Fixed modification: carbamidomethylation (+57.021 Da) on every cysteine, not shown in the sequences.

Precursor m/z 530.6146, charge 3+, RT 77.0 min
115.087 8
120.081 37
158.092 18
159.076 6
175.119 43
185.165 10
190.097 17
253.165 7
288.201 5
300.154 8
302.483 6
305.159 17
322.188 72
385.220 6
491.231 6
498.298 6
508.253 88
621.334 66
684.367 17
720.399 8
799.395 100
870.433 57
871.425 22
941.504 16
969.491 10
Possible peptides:
* LRDIADDAVLGEFR | almost certain, 99%
Mods: none
Monoisotopic mass: 1588.8209 Da
Matched intensity: 89%
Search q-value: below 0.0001
Protein: Transcription termination/antitermination protein NusA (nusA, A0A147EXU5)
Protein positions: 99-112
Measured neutral mass: 1588.822 Da
Order taken from the database: L1-D3, A5-D6, G11-E12
Fragment ions: 175.119 [y1+], 322.188 [y2+], 508.253 [y4+], 621.334 [y5+], 720.399 [y6+], 385.220 [b3+], 498.298 [b4+], 684.367 [b6+], 799.395 [b7+], 870.433 [b8+], 969.491 [b9+], 158.092 [y1-NH3+], 305.159 [y2-NH3+], 491.231 [y4-NH3+], 253.165 [b2-NH3+], 941.504 [a9+], 300.154 [DIA internal], 120.081 [imm(F)]

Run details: Origin (species): Microbacterium sp. LEw-1055. Sample details: strain: Viu22. Enzymatic digestion was performed using trypsin. Measured on Q Exactive HF.